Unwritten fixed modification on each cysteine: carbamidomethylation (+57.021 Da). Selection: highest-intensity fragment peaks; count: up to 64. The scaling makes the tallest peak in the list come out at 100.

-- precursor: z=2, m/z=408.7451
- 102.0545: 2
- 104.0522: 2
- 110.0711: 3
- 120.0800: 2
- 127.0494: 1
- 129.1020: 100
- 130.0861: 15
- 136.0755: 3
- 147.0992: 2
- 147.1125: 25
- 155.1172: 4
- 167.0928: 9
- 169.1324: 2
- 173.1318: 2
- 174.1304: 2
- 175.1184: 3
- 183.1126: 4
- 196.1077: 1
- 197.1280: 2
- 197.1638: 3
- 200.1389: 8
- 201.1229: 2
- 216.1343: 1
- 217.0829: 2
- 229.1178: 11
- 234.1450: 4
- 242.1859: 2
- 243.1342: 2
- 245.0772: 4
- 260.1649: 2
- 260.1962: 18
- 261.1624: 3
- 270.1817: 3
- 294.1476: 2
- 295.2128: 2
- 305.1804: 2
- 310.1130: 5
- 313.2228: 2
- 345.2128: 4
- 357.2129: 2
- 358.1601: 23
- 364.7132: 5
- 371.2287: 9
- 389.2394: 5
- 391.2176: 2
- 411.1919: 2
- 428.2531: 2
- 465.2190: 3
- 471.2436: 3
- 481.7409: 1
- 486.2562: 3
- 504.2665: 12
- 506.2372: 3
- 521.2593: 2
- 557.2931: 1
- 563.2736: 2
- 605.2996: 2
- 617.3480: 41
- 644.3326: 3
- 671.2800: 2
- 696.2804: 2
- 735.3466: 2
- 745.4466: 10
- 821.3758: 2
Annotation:
y1	147.1125
y2	260.1962
y3	389.2394
y4	504.2665
y5	617.3480
y6	745.4466
b2	200.1389
b3	313.2228
b4	428.2531
b5	557.2931
y1-H2O	129.1020
y1-NH3	130.0861
y2-H2O	242.1859
y3-H2O	371.2287
y4-H2O	486.2562
y6-NH3²⁺	364.7132
b2-NH3	183.1126
b3-H2O	295.2128
KLD internal	357.2129
LDE internal	358.1601
LDEL internal	471.2436
E immonium	102.0545
Hits:
- AKLDELK [50%]
- AKIDEIK [50%]

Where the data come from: Digested with trypsin. Tandem mass spectra were obtained on Orbitrap Fusion Lumos.